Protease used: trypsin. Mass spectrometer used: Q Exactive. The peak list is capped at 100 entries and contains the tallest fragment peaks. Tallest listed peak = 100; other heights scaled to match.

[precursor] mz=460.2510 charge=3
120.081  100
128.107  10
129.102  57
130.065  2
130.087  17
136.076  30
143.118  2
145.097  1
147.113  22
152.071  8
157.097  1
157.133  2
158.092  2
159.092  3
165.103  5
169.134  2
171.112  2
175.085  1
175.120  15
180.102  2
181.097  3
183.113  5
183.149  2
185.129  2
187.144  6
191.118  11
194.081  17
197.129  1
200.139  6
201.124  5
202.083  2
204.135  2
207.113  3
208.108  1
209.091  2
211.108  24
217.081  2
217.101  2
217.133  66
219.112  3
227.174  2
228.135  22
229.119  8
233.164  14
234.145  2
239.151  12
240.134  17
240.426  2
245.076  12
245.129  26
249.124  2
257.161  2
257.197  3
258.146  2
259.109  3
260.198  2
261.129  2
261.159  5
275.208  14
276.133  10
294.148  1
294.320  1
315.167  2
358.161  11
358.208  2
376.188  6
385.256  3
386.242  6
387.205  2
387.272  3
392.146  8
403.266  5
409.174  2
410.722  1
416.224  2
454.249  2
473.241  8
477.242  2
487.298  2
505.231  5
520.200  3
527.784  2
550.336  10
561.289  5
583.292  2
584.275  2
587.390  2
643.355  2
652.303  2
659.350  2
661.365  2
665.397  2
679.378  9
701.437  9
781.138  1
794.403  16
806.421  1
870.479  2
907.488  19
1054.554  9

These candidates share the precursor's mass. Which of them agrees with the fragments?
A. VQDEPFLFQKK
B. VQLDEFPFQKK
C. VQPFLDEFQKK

C - VQPFLDEFQKK.

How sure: 99%
Fragment matches: imm. F at 120.081, y1-H2O at 129.102, b2-NH3 at 211.108, y1 at 147.113, b2 at 228.135, y7 at 907.488, y1-NH3 at 130.087, y6 at 794.403, y2 at 275.208, internal-LDE at 358.161, y4 at 550.336, y8 at 1054.554, y5 at 679.378, internal-PFLD at 473.241, internal-DEF at 392.146, y3-NH3 at 386.242, a2 at 200.139, internal-FLD at 376.188, y3 at 403.266, internal-FLDE at 505.231, y3-H2O at 385.256, y2-H2O at 257.197, y5-H2O at 661.365, y7^2 at 454.249, y8^2 at 527.784